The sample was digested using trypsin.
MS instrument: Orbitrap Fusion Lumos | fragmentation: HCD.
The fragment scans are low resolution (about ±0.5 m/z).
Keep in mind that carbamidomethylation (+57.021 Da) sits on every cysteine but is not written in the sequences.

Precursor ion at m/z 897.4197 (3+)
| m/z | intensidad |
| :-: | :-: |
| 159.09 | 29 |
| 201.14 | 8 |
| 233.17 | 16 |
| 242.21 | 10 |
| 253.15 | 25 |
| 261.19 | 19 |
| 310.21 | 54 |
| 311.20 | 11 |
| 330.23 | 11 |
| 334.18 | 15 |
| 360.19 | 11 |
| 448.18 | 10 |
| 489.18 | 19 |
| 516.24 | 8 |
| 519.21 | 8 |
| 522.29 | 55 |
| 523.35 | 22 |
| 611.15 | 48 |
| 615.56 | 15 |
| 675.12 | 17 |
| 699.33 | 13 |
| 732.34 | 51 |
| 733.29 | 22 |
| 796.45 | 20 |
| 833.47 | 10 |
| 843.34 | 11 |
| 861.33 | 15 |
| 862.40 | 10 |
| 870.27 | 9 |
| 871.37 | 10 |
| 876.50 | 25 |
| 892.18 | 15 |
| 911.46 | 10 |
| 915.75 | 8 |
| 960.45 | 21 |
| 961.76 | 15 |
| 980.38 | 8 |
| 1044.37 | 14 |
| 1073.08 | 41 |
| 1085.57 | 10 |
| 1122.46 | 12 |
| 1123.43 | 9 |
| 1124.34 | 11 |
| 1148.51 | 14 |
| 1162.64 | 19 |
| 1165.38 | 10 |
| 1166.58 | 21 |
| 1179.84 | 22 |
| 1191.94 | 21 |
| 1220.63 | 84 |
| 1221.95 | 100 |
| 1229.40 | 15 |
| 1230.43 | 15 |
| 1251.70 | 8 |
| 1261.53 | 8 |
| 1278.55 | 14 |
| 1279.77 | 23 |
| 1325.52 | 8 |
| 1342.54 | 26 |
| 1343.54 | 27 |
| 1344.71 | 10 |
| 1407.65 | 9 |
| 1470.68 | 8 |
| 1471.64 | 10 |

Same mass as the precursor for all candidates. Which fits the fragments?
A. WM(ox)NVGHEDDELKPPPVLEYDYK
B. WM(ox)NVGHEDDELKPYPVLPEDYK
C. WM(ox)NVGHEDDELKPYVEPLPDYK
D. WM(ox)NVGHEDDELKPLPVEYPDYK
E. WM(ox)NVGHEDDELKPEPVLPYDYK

C, WM(ox)NVGHEDDELKPYVEPLPDYK. For the b and y ions, the match counts are 14 for A, 15 for B, 21 for C, 16 for D and 14 for E.

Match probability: 99%
Ions assigned:
m/z 1220.63: y10
m/z 522.29: y4
m/z 310.21: y2
m/z 732.34: y6
m/z 159.09: imm(W)
m/z 1343.54: b11 M+1
m/z 1342.54: b11
m/z 733.29: y6 M+1
m/z 523.35: y4 M+1
m/z 960.45: y8
m/z 675.12: y11^2
m/z 861.33: y7
m/z 334.18: b2
m/z 1229.40: b10
m/z 1044.37: y17^2
m/z 1122.46: y19^2
m/z 448.18: b3
m/z 862.40: y7 M+1
m/z 870.27: b7
m/z 1470.68: b12
m/z 1325.52: b11-NH3
m/z 980.38: b16^2
m/z 915.75: b15^2
m/z 519.21: a4